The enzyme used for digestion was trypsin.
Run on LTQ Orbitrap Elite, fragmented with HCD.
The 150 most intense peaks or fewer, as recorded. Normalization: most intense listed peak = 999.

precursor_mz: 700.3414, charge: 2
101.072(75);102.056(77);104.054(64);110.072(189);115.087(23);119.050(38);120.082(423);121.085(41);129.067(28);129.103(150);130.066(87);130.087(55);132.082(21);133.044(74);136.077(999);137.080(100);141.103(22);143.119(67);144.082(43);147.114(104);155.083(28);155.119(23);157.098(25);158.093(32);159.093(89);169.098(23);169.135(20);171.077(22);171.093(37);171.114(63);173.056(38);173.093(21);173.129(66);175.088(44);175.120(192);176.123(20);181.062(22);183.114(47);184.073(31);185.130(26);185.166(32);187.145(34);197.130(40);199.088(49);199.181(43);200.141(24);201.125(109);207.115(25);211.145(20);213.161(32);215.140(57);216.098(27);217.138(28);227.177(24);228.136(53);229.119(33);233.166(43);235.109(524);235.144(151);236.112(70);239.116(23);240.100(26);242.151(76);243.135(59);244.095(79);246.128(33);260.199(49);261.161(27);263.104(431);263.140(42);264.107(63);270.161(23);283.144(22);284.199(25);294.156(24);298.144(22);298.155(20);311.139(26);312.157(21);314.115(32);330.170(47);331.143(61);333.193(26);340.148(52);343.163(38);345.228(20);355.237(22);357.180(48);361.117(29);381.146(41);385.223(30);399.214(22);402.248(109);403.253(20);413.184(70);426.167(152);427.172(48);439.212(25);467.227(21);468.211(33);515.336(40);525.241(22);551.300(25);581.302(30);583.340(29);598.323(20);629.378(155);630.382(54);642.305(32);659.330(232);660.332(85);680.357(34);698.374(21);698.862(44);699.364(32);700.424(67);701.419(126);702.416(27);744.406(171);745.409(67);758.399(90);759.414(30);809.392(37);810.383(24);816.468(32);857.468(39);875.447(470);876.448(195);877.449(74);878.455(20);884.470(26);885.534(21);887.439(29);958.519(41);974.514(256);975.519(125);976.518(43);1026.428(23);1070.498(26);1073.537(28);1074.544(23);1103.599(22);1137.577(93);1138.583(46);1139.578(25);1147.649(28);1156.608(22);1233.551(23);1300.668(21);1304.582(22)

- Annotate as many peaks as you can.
  175.120 → y1 +R
345.228 → y3 +GI
402.248 → y4 +G
515.336 → y5 +I
629.378 → y6 +N
744.406 → y7 +D
875.447 → y8 +M
974.514 → y9 +V
1137.577 → y10 +Y
263.104 → b2 +DF
426.167 → b3 +Y
525.241 → b4 +V
158.093 → y1-NH3
385.223 → y4-NH3
235.109 → a2
143.119 → int. IG-CO
171.114 → int. IG
200.141 → int. NI-CO
228.136 → int. NI
235.144 → int. YV-CO
263.140 → int. YV
283.144 → int. FY-CO
311.139 → int. FY
343.163 → int. DNI
361.117 → int. MDN
104.054 → imm(M)
120.082 → imm(F)
136.077 → imm(Y)
121.085 → imm(F)+i
137.080 → imm(Y)+i
176.123 → y1+i
236.112 → a2+i
264.107 → b2+i
403.253 → y4+i
427.172 → b3+i
630.382 → y6+i
745.409 → y7+i
876.448 → y8+i
877.449 → y8+2i
878.455 → y8+3i
975.519 → y9+i
976.518 → y9+2i
1138.583 → y10+i
1139.578 → y10+2i

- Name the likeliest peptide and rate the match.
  {"DFYVMDNIGGIR": 0.99}
Probable co-eluting peptide: AMHVAEEEEFLEETFRQ/3 at m/z 698.99, with b3 340.148, b4 439.212, y4 551.300, b9 1026.428